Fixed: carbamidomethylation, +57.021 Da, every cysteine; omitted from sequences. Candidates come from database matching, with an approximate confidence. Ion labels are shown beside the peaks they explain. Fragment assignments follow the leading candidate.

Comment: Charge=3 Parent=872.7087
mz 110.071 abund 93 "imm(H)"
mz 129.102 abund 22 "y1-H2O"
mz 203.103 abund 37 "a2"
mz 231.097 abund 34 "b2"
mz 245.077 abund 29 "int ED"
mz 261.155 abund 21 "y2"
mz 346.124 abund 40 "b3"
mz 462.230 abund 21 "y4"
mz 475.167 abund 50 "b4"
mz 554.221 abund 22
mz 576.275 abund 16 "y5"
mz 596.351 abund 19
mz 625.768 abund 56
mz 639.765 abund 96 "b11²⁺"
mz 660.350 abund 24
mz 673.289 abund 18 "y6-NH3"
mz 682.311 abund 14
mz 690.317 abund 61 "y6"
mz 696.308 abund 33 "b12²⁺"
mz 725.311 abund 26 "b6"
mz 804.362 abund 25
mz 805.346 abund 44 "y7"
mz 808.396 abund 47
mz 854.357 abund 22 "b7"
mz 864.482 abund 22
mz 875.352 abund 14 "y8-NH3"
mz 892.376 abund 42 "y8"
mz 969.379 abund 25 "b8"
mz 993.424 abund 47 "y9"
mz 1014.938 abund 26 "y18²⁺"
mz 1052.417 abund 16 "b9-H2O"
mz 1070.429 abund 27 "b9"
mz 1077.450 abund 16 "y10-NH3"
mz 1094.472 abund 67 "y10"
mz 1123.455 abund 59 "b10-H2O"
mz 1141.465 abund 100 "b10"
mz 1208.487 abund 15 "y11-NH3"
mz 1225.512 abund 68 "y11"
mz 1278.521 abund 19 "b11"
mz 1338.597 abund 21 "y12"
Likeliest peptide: TEDEIHEDTAHLMTTSN[Deamidated]NNSNNK
Estimated confidence: 90%
Modifications: deamidation on N17
Molecular formula: C103H162N32O46S
Monoisotopic mass: 2615.1042 Da
Precursor error: +0.0 ppm
Intensity explained: 84%
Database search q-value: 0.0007
From protein: Shugoshin (SGO1, Q08490)
Protein positions: 450-472
Species: Saccharomyces cerevisiae
Stretches of unproven order: T1-E2, S20-N21, N22-K23

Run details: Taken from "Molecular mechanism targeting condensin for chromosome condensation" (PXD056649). The biological material was derived from Saccharomyces cerevisiae. The sample: material: recombinant full-length Sgo1 with condensin holo-complex; treatment: BS3 crosslinking; extract: gel band, GluC then trypsin digest. The enzyme used for digestion was trypsin. The measurements were made on Orbitrap Fusion Lumos.